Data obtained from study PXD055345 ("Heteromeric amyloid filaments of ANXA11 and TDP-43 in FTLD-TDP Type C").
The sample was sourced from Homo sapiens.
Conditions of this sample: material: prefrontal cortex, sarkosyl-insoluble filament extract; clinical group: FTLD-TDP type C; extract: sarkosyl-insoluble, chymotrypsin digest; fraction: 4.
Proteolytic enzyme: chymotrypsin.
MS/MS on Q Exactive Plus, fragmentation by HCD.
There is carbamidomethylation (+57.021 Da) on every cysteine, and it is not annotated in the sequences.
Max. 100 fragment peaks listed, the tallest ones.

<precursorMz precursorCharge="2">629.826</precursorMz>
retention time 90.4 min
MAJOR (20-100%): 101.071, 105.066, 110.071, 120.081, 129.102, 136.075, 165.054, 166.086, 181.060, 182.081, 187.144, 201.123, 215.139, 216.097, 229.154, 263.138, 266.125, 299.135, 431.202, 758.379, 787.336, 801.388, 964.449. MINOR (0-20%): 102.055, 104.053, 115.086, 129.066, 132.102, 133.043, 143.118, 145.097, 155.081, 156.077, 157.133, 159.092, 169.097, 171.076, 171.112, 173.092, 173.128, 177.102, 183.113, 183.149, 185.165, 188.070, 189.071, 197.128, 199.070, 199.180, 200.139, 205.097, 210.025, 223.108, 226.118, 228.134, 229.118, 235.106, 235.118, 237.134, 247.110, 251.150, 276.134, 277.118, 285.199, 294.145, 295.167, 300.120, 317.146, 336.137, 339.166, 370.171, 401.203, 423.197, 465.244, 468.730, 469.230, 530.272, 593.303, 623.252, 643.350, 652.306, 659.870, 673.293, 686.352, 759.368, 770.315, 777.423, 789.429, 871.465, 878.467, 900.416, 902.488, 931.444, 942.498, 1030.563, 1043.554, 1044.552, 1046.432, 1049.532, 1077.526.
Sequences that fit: {"SQTALDIVHQF": "near certain, 99%"}
Formula: C56H87N15O18
Theoretical neutral mass: 1257.6354 Da
Matched intensity: 32%
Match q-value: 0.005
From protein: Caskin-1 (CASKIN1, Q8WXD9)
Location: 254-264
Protein's organism: Homo sapiens
Order not shown by the fragments: S1-Q2
Matched peaks:
  101.07 imm(Q)
  110.07 imm(H)
  120.08 imm(F)
  166.09 y1
  199.07 b2-NH3
  216.10 b2
  276.13 y2-H2O
  277.12 y2-NH3
  294.15 y2
  299.14 b3-H2O
  300.12 b3-NH3
  317.15 b3
  370.17 b4-H2O
  401.20 internal TALD
  431.20 y3
  465.24 internal DIVH
  530.27 y4
  643.35 y5
  758.38 y6
  871.47 y7
  942.50 y8
  1043.55 y9
  1044.55 y9 isotope